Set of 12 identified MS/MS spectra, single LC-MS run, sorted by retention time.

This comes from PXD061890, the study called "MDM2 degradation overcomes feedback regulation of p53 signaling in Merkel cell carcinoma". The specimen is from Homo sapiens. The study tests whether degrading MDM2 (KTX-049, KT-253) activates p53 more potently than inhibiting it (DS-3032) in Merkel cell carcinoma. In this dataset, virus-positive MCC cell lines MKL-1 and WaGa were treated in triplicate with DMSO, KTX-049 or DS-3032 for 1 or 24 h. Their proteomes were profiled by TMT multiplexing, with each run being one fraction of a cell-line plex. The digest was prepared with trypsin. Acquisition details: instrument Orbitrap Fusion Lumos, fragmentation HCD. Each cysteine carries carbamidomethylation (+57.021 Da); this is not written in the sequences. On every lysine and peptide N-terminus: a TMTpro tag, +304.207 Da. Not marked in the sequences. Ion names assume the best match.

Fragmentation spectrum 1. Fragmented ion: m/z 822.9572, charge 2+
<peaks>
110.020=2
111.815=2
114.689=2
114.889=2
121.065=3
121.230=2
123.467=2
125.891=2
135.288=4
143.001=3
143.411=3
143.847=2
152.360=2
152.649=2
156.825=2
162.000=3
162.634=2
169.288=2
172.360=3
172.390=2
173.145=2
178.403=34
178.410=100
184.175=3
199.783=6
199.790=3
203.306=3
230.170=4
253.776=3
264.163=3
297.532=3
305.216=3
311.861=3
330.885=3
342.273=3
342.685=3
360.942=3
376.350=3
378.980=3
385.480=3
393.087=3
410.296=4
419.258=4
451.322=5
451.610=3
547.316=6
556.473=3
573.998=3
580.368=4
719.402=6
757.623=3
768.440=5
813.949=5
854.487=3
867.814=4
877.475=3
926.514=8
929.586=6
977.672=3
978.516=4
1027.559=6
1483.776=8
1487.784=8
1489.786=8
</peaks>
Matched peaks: 451.322 (y1 +K); 580.368 (y2 +E); 768.440 (y4 +TS); 926.514 (y6 +SA); 1027.559 (y7 +T); 419.258 (b1 +N); 547.316 (b2 +Q); 719.402 (b4 +AT); 877.475 (b6 +SA); 978.516 (b7 +T); 813.949 (prec-H2O²⁺); 305.216 (cleaved tag)
Possible identities: {"NQATSATSEK": "near certain, 99%"}
Mass error: +1.4 ppm
Protein match: Centrosomal protein of 170 kDa (CEP170, Q5SW79)
Species: Homo sapiens
Neutral mass: 1643.900 Da
Residues the ladder does not order: S5-A6

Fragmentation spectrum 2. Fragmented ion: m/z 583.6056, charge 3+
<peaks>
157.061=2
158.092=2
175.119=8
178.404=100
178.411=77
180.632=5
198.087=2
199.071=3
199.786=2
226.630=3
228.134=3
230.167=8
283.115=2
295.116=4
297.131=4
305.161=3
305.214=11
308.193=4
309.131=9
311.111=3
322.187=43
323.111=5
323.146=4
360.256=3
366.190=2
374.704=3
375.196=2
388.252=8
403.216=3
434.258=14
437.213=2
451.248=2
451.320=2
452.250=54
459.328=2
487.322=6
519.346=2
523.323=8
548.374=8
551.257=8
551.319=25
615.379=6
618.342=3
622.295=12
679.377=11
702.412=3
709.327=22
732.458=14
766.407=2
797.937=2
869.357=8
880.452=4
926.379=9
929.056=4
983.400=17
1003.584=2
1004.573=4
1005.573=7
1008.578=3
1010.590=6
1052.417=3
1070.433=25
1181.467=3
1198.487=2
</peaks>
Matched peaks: 175.119 (y1 +R); 322.187 (y2 +F); 437.213 (y3 +D); 551.257 (y4 +N); 622.295 (y5 +A); 709.327 (y6 +S); 869.357 (y7 +C); 926.379 (y8 +G); 983.400 (y9 +G); 1070.433 (y10 +S); 1198.487 (y11 +Q); 452.250 (b1 +M(+15.99)); 551.319 (b2 +V); 679.377 (b3 +Q); 766.407 (b4 +S); 880.452 (b6 +GG); 158.092 (y1-NH3); 305.161 (y2-NH3); 1052.417 (y10-H2O); 1181.467 (y11-NH3); 487.322 (b2-CH4SO); 615.379 (b3-CH4SO); 702.412 (b4-CH4SO); 523.323 (a2); 228.134 (int(VQ)); 305.214 (cleaved tag)
Possible identities: {"M(+15.99)VQSGGCSANDFR": "near certain, 99%"}
Mass error: +0.4 ppm
Protein match: Calcium-dependent secretion activator 2 (CADPS2, Q86UW7)
Species: Homo sapiens
Neutral mass: 1747.795 Da
Residues the ladder does not order: none

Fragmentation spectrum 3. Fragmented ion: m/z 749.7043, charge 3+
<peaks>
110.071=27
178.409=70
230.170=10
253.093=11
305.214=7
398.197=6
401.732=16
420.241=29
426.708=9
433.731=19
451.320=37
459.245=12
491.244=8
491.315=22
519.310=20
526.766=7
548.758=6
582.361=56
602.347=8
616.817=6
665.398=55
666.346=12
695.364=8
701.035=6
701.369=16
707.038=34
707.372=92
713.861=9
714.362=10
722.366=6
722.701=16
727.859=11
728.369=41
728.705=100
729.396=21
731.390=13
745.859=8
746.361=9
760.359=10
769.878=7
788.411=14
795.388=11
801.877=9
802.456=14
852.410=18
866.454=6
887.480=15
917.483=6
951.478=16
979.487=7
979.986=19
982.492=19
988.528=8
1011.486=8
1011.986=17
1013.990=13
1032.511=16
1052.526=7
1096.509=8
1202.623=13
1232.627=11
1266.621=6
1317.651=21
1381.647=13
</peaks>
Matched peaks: 451.320 (y1 +K); 582.361 (y2 +M); 729.396 (y3 +M(+15.99)); 866.454 (y4 +H); 433.731 (y4²⁺); 491.244 (y5²⁺ +D); 1096.509 (y6 +D); 548.758 (y6²⁺); 420.241 (b1 +D); 519.310 (b2 +V); 666.346 (b3 +M(+15.99)); 795.388 (b4 +E); 852.410 (b5 +G); 951.478 (b6 +V); 1052.526 (b7 +T); 1266.621 (b9 +VD); 1381.647 (b10 +D); 665.398 (y3-CH4SO); 802.456 (y4-CH4SO); 401.732 (y4-CH4SO²⁺); 917.483 (y5-CH4SO); 459.245 (y5-CH4SO²⁺); 1032.511 (y6-CH4SO); 1232.627 (y8-CH4SO); 602.347 (b3-CH4SO); 731.390 (b4-CH4SO); 788.411 (b5-CH4SO); 887.480 (b6-CH4SO); 988.528 (b7-CH4SO); 1202.623 (b9-CH4SO); 1317.651 (b10-CH4SO); 491.315 (a2); 728.369 (prec-CH4SO³⁺); 110.071 (imm(H)); 305.214 (cleaved tag); 728.705 (prec-CH4SO³⁺ isotope)
Possible identities: {"DVM(+15.99)EGVTVDDHM(+15.99)MK": "near certain, 98%"}
Mass error: +1.4 ppm
Protein match: DBIRD complex subunit ZNF326 (ZNF326, Q5BKZ1)
Species: Homo sapiens
Neutral mass: 2246.091 Da
Residues the ladder does not order: none

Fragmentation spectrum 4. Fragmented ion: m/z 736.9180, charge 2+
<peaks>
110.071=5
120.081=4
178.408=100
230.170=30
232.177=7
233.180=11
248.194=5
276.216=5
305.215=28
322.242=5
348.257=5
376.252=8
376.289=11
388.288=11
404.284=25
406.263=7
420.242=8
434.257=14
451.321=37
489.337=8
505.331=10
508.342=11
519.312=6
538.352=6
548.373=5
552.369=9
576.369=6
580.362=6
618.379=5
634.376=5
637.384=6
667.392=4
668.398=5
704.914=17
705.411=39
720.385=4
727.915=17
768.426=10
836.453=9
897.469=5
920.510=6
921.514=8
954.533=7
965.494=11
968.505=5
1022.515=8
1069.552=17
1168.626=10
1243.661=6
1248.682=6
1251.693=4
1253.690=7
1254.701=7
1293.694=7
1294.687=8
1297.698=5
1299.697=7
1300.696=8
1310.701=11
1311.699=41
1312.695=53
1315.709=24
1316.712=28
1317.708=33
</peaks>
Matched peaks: 451.321 (y1 +K); 508.342 (y2 +G); 637.384 (y3 +E); 768.426 (y4 +M); 897.469 (y5 +E); 968.505 (y6 +A); 1069.552 (y7 +T); 404.284 (b1 +V); 505.331 (b2 +T); 576.369 (b3 +A); 705.411 (b4 +E); 836.453 (b5 +M); 965.494 (b6 +E); 1022.515 (b7 +G); 376.289 (a1); 548.373 (a3); 727.915 (prec-H2O²⁺); 305.215 (cleaved tag)
Possible identities: {"VTAEMEGK": "near certain, 99%"}
Mass error: +0.9 ppm
Protein match: Uncharacterized protein C19orf47 (C19orf47, Q8N9M1)
Species: Homo sapiens
Neutral mass: 1471.821 Da
Residues the ladder does not order: none

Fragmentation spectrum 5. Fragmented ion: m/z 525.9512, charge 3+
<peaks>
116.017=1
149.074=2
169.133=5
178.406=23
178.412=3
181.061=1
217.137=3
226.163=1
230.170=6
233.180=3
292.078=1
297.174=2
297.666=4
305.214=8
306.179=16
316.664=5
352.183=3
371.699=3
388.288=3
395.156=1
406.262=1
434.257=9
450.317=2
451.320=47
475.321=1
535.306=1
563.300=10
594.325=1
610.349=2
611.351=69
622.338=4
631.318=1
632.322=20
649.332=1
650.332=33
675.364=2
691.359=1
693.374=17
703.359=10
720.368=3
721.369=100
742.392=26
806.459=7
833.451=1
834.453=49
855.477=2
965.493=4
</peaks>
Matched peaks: 451.320 (y1 +K); 226.163 (y1²⁺); 611.351 (y2 +C); 306.179 (y2²⁺); 742.392 (y3 +M); 371.699 (y3²⁺); 855.477 (y4 +L); 434.257 (b1 +E); 563.300 (b2 +E); 650.332 (b3 +S); 721.369 (b4 +A); 834.453 (b5 +L); 965.493 (b6 +M); 594.325 (y2-NH3); 297.666 (y2-NH3²⁺); 632.322 (b3-H2O); 703.359 (b4-H2O); 406.262 (a1); 535.306 (a2); 622.338 (a3); 693.374 (a4); 806.459 (a5); 292.078 (int(MC)); 305.214 (cleaved tag)
Possible identities: {"EESALMCK": "near certain, 99%"}
Mass error: +1.5 ppm
Protein match: Microtubule cross-linking factor 2 (MTCL2, O94964)
Species: Homo sapiens
Neutral mass: 1574.832 Da
Residues the ladder does not order: none

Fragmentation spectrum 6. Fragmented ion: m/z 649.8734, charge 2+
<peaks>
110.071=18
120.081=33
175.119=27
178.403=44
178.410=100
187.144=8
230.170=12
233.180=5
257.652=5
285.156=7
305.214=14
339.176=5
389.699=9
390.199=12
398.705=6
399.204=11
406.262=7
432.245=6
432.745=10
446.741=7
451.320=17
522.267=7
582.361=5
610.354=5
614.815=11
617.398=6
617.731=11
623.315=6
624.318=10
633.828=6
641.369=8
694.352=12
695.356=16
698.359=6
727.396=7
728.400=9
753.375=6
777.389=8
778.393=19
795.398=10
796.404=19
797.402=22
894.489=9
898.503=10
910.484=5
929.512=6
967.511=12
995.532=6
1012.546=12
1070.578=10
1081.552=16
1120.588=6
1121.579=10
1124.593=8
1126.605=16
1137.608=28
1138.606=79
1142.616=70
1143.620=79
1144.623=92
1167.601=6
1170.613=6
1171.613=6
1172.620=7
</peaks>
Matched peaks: 175.119 (y1 +R); 406.262 (b1 +T); 727.396 (b4 +FSS); 728.400 (y7-H2O); 641.369 (prec-NH3²⁺); 120.081 (imm(F)); 305.214 (cleaved tag)
Possible identities: {"TFSSLGNLR": "very likely, 90%"}
Mass error: +0.6 ppm
Protein match: Zinc finger protein 823 (ZNF823, P16415)
Species: Homo sapiens
Neutral mass: 1297.732 Da
Residues the ladder does not order: F2-S4, L5-L8

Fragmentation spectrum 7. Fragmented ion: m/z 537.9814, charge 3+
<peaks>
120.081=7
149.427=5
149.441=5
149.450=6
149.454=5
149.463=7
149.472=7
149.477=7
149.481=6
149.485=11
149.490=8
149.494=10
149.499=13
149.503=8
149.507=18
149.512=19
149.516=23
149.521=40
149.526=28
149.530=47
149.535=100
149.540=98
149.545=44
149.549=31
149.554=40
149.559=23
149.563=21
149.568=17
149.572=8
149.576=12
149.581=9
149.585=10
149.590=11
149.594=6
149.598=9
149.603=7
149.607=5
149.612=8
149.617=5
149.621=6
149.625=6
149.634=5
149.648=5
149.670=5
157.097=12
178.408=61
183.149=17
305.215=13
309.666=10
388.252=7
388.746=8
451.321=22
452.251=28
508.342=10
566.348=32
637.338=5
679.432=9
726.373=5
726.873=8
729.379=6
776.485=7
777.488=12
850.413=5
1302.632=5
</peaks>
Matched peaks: 451.321 (y1 +K); 566.348 (y2 +D); 679.432 (y3 +I); 776.485 (y4 +P); 388.746 (y4²⁺); 452.251 (b1 +M(+15.99)); 305.215 (cleaved tag)
Possible identities: {"M(+15.99)PSLSPIDK": "very likely, 90%"}
Mass error: +1.5 ppm
Protein match: Unconventional myosin-Ib (MYO1B, O43795)
Species: Homo sapiens
Neutral mass: 1610.922 Da
Residues the ladder does not order: P2-S5

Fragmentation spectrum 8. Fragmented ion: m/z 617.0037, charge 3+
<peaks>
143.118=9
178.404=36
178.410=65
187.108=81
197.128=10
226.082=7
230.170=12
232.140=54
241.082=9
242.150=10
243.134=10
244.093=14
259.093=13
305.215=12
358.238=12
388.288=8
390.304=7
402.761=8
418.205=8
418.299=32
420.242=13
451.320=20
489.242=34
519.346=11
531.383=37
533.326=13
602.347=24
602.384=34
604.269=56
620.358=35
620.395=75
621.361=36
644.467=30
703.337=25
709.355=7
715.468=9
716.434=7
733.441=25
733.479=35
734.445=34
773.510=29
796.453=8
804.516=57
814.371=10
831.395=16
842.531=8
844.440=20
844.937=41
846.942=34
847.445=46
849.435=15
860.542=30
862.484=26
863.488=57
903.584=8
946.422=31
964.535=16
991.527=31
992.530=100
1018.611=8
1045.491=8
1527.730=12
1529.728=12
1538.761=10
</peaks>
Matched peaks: 232.140 (y2 +GR); 418.205 (y4 +AD); 489.242 (y5 +A); 604.269 (y6 +D); 703.337 (y7 +V); 831.395 (y8 +Q); 946.422 (y9 +D); 1045.491 (y10 +V); 418.299 (b1 +L); 519.346 (b2 +T); 620.395 (b3 +T); 733.479 (b4 +I); 804.516 (b5 +A); 903.584 (b6 +V); 1018.611 (b7 +D); 814.371 (y8-NH3); 602.384 (b3-H2O); 715.468 (b4-H2O); 390.304 (a1); 244.093 (int(ADG)); 305.215 (cleaved tag)
Possible identities: {"LTTIAVDQVDAADGR": "near certain, 99%"}
Mass error: -1.1 ppm
Protein match: Semaphorin-3F (SEMA3F, Q13275)
Species: Homo sapiens
Neutral mass: 1847.989 Da
Residues the ladder does not order: A12-D13, G14-R15

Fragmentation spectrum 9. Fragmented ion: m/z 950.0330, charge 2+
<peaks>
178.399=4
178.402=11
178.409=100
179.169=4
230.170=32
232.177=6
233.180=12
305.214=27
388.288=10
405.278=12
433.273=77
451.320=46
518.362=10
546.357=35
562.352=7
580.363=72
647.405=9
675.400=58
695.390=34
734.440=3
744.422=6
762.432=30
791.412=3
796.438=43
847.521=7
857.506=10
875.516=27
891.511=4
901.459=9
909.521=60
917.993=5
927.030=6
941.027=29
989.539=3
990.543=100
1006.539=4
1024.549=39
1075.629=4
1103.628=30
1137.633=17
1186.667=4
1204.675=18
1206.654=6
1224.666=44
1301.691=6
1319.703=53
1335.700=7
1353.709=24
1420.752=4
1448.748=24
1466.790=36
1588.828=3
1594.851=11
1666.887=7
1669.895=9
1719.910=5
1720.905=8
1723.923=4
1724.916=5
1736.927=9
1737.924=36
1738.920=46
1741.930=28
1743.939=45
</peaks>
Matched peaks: 451.320 (y1 +K); 580.363 (y2 +E); 695.390 (y3 +D); 796.438 (y4 +T); 909.521 (y5 +L); 1024.549 (y6 +D); 1137.633 (y7 +L); 1224.666 (y8 +S); 1353.709 (y9 +E); 1466.790 (y10 +L); 433.273 (b1 +Q); 546.357 (b2 +L); 675.400 (b3 +E); 762.432 (b4 +S); 875.516 (b5 +L); 990.543 (b6 +D); 1103.628 (b7 +L); 1204.675 (b8 +T); 1319.703 (b9 +D); 1448.748 (b10 +E); 562.352 (y2-H2O); 891.511 (y5-H2O); 1006.539 (y6-H2O); 1206.654 (y8-H2O); 1335.700 (y9-H2O); 744.422 (b4-H2O); 857.506 (b5-H2O); 1186.667 (b8-H2O); 1301.691 (b9-H2O); 405.278 (a1); 518.362 (a2); 647.405 (a3); 734.440 (a4); 847.521 (a5); 1075.629 (a7); 1420.752 (a10); 941.027 (prec-H2O²⁺); 305.214 (cleaved tag)
Possible identities: {"QLESLDLTDEK": "near certain, 99%"}
Mass error: +1.1 ppm
Protein match: Protein FAM118B (FAM118B, Q9BPY3)
Species: Homo sapiens
Neutral mass: 1898.051 Da
Residues the ladder does not order: none

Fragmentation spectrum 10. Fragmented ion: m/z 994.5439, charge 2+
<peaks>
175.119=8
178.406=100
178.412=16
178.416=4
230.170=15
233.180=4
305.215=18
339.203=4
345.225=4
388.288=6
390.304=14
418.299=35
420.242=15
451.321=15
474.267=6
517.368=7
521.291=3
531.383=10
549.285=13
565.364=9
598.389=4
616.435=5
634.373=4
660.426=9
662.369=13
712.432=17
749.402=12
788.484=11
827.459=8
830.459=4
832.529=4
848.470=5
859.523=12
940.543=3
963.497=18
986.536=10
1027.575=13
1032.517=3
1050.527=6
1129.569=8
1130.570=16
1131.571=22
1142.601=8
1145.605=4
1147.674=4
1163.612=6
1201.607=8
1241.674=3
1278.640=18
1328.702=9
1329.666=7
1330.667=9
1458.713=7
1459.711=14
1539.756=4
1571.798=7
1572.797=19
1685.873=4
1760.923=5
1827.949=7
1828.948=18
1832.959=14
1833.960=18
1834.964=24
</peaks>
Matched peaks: 175.119 (y1 +R); 345.225 (y3 +AV); 474.267 (y4 +E); 1032.517 (y9); 1129.569 (y10 +P); 418.299 (b1 +L); 531.383 (b2 +I); 660.426 (b3 +E); 788.484 (b4 +Q); 859.523 (b5 +A); 390.304 (a1); 305.215 (cleaved tag)
Possible identities: {"LIEQAPIQMGEEAVR": "near certain, 99%"}
Mass error: -0.0 ppm
Protein match: Telomere-associated protein RIF1 (RIF1, Q5UIP0)
Species: Homo sapiens
Neutral mass: 1987.073 Da
Residues the ladder does not order: I7-E11, A13-V14

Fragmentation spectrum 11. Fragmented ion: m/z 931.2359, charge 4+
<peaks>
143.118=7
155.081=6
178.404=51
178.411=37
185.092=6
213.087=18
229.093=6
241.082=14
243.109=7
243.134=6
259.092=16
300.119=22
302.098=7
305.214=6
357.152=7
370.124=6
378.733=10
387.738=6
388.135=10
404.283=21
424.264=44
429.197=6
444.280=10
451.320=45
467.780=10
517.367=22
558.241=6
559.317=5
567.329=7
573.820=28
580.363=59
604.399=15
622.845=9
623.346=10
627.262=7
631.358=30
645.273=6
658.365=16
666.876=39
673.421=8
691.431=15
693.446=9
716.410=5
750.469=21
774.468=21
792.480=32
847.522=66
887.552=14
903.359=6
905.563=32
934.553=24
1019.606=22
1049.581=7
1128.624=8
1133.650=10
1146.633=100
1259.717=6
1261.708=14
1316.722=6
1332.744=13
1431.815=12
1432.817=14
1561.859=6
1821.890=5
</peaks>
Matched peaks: 451.320 (y1 +K); 580.363 (y2 +E); 693.446 (y3 +I); 750.469 (y4 +G); 847.522 (y5 +P); 424.264 (y5²⁺); 934.553 (y6 +S); 467.780 (y6²⁺); 1049.581 (y7 +D); 1146.633 (y8 +P); 573.820 (y8²⁺); 1259.717 (y9 +I); 404.283 (b1 +V); 517.367 (b2 +L); 604.399 (b3 +S); 691.431 (b4 +S); 792.480 (b5 +T); 905.563 (b6 +I); 1019.606 (b7 +N); 1133.650 (b8 +N); 1261.708 (b9 +Q); 1332.744 (b10 +A); 1431.815 (b11 +V); 1128.624 (y8-H2O); 673.421 (b4-H2O); 774.468 (b5-H2O); 887.552 (b6-H2O); 155.081 (int(PG)); 185.092 (int(SP)); 213.087 (int(PD)); 229.093 (int(NN)); 241.082 (int(EE-H2O)); 243.109 (int(NQ)); 243.134 (int(IE)); 259.092 (int(EE)); 300.119 (int(PDS)); 302.098 (int(DEG)); 357.152 (int(NNQ)); 370.124 (int(EEE-H2O)); 388.135 (int(EEE)); 429.197 (int(EGIE)); 305.214 (cleaved tag); 1432.817 (b11 isotope)
Possible identities: {"VLSSTINNQAVETDEGIEEEIPDSPGIEK": "near certain, 99%"}
Mass error: +1.8 ppm
Protein match: Rho GTPase-activating protein 12 (ARHGAP12, Q8IWW6)
Species: Homo sapiens
Neutral mass: 3720.914 Da
Residues the ladder does not order: E12-E20

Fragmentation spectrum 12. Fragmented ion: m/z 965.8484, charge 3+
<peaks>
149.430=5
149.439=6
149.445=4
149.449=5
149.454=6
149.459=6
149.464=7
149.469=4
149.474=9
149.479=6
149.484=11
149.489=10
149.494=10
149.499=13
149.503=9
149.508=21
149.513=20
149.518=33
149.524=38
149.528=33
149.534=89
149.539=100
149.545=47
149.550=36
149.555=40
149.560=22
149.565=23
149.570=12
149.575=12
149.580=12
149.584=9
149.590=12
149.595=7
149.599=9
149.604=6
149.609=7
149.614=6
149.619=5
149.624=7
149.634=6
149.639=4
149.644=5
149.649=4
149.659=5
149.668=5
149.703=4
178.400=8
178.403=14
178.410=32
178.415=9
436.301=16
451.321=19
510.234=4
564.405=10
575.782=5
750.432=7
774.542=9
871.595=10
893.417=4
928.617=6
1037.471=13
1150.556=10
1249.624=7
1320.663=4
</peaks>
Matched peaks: 451.321 (y1 +K); 564.405 (y2 +L); 774.542 (y4 +PL); 871.595 (y5 +P); 436.301 (y5²⁺); 928.617 (y6 +G); 893.417 (b5); 1037.471 (b7 +SG); 1150.556 (b8 +I); 1249.624 (b9 +V); 1320.663 (b10 +A)
Possible identities: {"QESDESGIVAEFQENGPPLLK": "very likely, 90%"}
Mass error: +2.6 ppm
Protein match: Transcriptional activator Myb (MYB, P10242)
Species: Homo sapiens
Neutral mass: 2894.523 Da
Residues the ladder does not order: Q1-E5, S6-G7, E11-N15, P18-L19